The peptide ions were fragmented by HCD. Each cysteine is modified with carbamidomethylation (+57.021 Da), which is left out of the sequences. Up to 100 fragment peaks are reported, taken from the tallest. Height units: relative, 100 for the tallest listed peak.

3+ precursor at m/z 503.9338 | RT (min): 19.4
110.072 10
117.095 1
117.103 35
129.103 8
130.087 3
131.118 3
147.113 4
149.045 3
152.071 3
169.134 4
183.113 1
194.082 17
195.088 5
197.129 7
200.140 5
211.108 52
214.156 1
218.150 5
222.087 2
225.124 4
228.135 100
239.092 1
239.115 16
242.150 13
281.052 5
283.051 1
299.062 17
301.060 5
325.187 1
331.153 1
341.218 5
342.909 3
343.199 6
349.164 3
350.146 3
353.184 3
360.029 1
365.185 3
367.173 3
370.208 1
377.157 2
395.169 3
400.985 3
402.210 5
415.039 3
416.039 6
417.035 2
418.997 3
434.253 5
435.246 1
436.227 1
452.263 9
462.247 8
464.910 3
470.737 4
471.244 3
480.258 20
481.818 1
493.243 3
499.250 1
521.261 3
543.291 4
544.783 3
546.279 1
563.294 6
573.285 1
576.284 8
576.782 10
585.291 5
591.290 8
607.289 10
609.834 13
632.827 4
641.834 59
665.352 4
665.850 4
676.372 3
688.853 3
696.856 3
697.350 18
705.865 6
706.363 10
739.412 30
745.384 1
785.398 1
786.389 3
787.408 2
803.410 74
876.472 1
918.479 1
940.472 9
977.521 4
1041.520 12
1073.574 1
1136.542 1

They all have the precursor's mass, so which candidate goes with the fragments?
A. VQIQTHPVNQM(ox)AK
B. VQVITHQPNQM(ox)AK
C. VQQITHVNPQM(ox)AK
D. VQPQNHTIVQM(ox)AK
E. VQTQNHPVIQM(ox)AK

VQIQTHPVNQM(ox)AK, option A.

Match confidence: 99%
Assigned peaks: {"immonium H": 110.07, "y1-H2O": 129.10, "y1-NH3": 130.09, "y1": 147.11, "int. PV-CO": 169.13, "int. PV": 197.13, "a2": 200.14, "b2-NH3": 211.11, "int. QI-CO": 214.16, "y2": 218.15, "b2": 228.14, "int. TH": 239.12, "int. QI": 242.15, "int. IQT-H2O": 325.19, "b3": 341.22, "int. IQT": 343.20, "int. QTH-H2O": 349.16, "y3": 365.19, "int. QTH": 367.17, "y7-CH4SO^2+": 370.21, "y7^2+": 402.21, "b8^2+": 452.26, "y8^2+": 470.74, "int. IQTH": 480.26, "y4": 493.24, "y9^2+": 521.26, "y5-CH4SO": 543.29, "y10-H2O^2+": 576.28, "y10-NH3^2+": 576.78, "y10^2+": 585.29, "y5": 607.29, "y11-CH4SO^2+": 609.83, "y11-H2O^2+": 632.83, "y11^2+": 641.83, "y12-H2O^2+": 696.86, "y12-NH3^2+": 697.35, "y12^2+": 705.87, "y6": 706.36, "y7-CH4SO": 739.41, "y7-NH3": 786.39, "b7-NH3": 787.41, "y7": 803.41, "y8-CH4SO": 876.47, "y8": 940.47, "y9-CH4SO": 977.52, "y9": 1041.52}